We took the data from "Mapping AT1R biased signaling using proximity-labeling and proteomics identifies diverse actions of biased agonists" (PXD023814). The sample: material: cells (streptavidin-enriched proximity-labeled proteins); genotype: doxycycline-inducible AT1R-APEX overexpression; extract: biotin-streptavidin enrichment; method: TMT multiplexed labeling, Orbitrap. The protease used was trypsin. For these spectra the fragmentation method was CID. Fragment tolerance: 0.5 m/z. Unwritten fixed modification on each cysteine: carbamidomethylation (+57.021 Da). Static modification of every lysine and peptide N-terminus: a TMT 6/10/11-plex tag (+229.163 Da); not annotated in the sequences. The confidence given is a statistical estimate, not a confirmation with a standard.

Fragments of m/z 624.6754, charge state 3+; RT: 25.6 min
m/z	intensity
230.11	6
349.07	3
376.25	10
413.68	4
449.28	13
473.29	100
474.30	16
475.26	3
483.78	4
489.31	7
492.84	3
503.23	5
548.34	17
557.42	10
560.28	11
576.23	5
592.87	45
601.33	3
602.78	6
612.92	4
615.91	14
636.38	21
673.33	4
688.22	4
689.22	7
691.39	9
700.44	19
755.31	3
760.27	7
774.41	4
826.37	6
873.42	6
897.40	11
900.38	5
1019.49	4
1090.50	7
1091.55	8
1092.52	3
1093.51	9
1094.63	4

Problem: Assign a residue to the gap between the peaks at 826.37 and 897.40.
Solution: The gap is 71.03, which matches alanine (A), residue mass 71.04.

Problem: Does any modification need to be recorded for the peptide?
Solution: No reportable modification.

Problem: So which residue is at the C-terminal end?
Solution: Lysine, i.e. K.

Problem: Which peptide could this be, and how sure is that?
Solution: EADPLAASEASQPK
Posterior probability: 99%

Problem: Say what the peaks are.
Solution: 376.25 y1; 449.28 b7²⁺; 473.29 y2; 474.30 y2 isotope; 483.78 b8-H2O²⁺; 492.84 b8²⁺; 548.34 b9-H2O²⁺; 557.42 b9²⁺; 592.87 b10²⁺; 601.33 y3; 615.91 y10²⁺; 636.38 b11²⁺; 688.22 y4; 691.39 b12-H2O²⁺; 700.44 b12²⁺; 755.31 b5; 826.37 b6; 897.40 b7

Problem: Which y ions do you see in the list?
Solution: y1, y2, y3, y4 and y10.

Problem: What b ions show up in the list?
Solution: b5, b6, b7, b8, b9, b10, b11 and b12.